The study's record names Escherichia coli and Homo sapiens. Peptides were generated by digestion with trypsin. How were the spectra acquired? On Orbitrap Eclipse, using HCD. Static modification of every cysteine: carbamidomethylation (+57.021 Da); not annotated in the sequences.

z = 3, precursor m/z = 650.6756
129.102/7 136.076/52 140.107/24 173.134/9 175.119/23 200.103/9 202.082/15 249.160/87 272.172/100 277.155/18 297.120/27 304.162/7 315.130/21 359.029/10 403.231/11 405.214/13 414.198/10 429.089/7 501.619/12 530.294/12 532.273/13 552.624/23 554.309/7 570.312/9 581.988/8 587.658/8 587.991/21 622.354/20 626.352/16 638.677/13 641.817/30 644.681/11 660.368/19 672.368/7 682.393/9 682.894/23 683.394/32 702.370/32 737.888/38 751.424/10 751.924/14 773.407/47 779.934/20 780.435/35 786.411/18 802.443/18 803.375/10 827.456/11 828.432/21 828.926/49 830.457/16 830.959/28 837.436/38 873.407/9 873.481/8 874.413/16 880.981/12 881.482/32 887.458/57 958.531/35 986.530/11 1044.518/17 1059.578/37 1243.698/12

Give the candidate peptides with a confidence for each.
YIQAACK(prop)TGQIKEVER
Conf.: high

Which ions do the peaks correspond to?
249.160 is a2, 136.076 is imm Y, 828.926 is y14-NH3 2+, 773.407 is y13 2+, 737.888 is y12 2+, 837.436 is y14 2+, 1059.578 is y9, 958.531 is y8, 702.370 is y11 2+, 175.119 is y1, 828.432 is y14-H2O 2+, 622.354 is y10 2+, 660.368 is y5, 277.155 is b2, 874.413 is b7-NH3, 532.273 is y4, 405.214 is b3, 1243.698 is y10, 530.294 is y9 2+, 403.231 is y3, 200.103 is internal QA, 304.162 is y2

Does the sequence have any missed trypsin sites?
1; cleavage was missed after K12.

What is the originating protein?
Clathrin heavy chain 2 (CLTCL1, P53675, Homo sapiens), residues 731 to 746 (not unique: other genes encoding it, 1).

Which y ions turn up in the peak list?
y1, y2, y3, y4, y5, y8, y9, y10, y11, y12, y13 and y14.